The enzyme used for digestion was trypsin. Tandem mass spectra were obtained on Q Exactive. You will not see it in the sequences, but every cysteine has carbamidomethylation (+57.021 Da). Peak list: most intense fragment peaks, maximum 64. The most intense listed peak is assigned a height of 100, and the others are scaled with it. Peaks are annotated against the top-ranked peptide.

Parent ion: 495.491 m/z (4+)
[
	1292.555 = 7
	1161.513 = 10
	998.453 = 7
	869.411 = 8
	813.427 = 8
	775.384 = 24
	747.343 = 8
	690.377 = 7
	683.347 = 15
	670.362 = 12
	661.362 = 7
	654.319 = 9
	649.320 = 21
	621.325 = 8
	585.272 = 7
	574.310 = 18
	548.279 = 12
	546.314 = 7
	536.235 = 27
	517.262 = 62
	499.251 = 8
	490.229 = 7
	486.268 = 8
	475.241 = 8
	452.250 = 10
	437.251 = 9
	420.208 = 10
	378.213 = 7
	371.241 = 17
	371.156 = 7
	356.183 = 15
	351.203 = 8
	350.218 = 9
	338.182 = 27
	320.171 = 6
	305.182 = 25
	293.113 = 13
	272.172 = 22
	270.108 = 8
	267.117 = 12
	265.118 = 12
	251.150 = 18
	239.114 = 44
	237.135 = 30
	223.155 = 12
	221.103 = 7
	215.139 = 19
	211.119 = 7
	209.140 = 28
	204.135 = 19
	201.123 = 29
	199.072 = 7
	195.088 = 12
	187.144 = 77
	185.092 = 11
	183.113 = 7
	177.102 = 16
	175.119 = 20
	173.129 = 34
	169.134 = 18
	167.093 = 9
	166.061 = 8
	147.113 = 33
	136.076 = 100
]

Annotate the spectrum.
147.113 is y1 +K | 305.182 is y3 +GT | 420.208 is y4 +D | 517.262 is y5 +P | 654.319 is y6 +H | 869.411 is y8 +NT | 998.453 is y9 +E | 1161.513 is y10 +Y | 1292.555 is y11 +M | 201.123 is b2 +VT | 338.182 is b3 +H | 437.251 is b4 +V | 574.310 is b5 +H | 499.251 is y5-18 | 183.113 is b2-18 | 320.171 is b3-18 | 173.129 is a2 | 546.314 is a5 | 270.108 is PDG internal | 350.218 is VHL internal | 371.156 is PDGT internal | 475.241 is THVH internal | 136.076 is imm(Y)

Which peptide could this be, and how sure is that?
* VTHVHLMYENTHPDGTK 0.99

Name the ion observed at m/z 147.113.
Peak at m/z 147.113, assigned y1: the last residue (K), charge 1+.

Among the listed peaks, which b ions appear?
b2, b3, b4 and b5.

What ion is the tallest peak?
The ion at m/z 136.076 is imm(Y), corresponding to the immonium ion of tyrosine.

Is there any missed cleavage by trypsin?
The peptide contains none.